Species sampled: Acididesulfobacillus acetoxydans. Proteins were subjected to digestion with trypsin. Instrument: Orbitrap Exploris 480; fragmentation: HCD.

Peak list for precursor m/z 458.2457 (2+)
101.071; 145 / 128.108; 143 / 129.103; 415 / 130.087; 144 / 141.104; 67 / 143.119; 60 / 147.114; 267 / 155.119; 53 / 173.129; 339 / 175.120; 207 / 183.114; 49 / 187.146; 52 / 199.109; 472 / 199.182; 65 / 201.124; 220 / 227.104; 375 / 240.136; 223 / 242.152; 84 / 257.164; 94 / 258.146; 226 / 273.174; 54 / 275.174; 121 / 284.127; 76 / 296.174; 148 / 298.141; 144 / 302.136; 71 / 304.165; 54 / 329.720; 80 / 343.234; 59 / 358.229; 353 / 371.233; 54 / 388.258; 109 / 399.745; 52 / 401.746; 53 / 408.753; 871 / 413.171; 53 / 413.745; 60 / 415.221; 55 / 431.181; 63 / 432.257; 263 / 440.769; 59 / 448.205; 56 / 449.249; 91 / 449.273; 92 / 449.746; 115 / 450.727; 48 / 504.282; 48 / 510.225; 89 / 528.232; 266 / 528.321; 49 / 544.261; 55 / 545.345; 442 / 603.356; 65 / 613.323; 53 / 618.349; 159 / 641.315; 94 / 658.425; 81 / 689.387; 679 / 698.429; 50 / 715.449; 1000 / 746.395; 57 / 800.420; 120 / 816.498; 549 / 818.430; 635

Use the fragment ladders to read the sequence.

At charge 2+, a precursor m/z of 458.2457 gives a neutral mass of 914.477 Da.

y ladder as read from the C-terminus, with water plus a proton (19.018) as the base:
y1 147.114: +128.096 = K
y2 275.174: +128.060 = Q
y3 388.258: +113.084 = L/I
y5 618.349: +230.091 = a gap, perhaps E + T, or M + V
y6 689.387: +71.038 = A
y7 818.430: +129.043 = E
Subtract the last y ion from the whole peptide (MH+): 97.05 = P

The b ions, taken from the N-terminus, build up from a proton (1.007):
b2 227.104: +226.097 = a gap, perhaps E + P
b3 298.141: +71.037 = A
b5 528.232: +230.091 = a gap, perhaps E + T, or M + V
b6 641.315: +113.083 = L/I
Last b ion to MH+ minus water: 256.16 = a gap, perhaps K + Q

The steps fix PEA<230.091>LQK, where a mass stands for residues that they leave open. L stands for leucine or isoleucine, which have the same mass.

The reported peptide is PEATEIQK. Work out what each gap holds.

Gap 230.091 -> TE (230.090)
The whole peptide comes to 914.471 Da, against 914.477 measured.

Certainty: firm
Ions assigned:
689.387 y6
818.430 y7
199.109 a2
129.103 y1-18
227.104 b2
147.114 y1
528.232 b5
258.146 y2-17
618.349 y5
101.071 immonium Q
298.141 b3
130.087 y1-17
275.174 y2
800.420 y7-18
388.258 y3
641.315 b6
257.164 y2-18
510.225 b5-18
284.127 internal EAT-18
302.136 internal EAT
431.181 internal EATE
415.221 internal ATEI
371.233 y3-17
613.323 a6